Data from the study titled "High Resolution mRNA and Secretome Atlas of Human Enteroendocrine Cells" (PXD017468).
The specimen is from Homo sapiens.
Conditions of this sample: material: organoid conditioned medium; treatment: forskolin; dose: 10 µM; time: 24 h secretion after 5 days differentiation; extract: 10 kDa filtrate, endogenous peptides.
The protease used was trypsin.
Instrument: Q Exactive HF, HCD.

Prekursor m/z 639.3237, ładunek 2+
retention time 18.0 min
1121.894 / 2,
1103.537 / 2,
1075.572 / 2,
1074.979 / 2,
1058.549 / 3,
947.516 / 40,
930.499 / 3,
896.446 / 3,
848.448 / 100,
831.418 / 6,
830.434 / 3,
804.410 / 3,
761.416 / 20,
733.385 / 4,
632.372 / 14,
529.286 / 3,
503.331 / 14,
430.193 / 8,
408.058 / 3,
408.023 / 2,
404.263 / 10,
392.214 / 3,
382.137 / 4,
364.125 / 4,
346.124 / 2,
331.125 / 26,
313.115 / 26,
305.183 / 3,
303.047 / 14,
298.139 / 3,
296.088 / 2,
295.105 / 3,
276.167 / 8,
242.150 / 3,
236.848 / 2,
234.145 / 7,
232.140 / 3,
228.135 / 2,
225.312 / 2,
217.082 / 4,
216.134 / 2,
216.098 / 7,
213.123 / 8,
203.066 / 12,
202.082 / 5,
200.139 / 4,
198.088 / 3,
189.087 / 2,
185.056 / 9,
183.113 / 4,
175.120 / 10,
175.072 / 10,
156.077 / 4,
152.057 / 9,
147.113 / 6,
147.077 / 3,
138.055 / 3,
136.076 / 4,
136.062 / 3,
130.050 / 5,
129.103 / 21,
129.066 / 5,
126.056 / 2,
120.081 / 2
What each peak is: 175.072 a2; 175.120 y1; 185.056 b2-H2O; 189.087 SE-CO internal; 198.088 SQ-H2O internal; 200.139 QV-CO internal; 203.066 b2; 216.098 SQ internal; 217.082 SE internal; 228.135 QV internal; 276.167 y2; 313.115 b3-H2O; 331.125 b3; 346.124 SEE internal; 404.263 y3; 430.193 b4; 503.331 y4; 529.286 y9-H2O^2+; 632.372 y5; 761.416 y6; 830.434 y7-H2O; 831.418 y7-NH3; 848.448 y7; 930.499 y8-NH3; 947.516 y8; 1058.549 y9-NH3; 1075.572 y9
Sequence: DSQVSEEVKTR
Posterior probability: 99%
Other possibilities: -
Modified residues: none | Elemental formula: C51H88N16O22 | Precursor mass error: +5.4 ppm | Explained intensity: 69% | Bonds covered: 9 of 10 | Source protein: Secretogranin-1 (CHGB, P05060) | Species: Homo sapiens | Observed mass: 1276.633 Da | Cleavage: one end was not made by the enzyme | Residues whose order the peaks leave open: D1-S2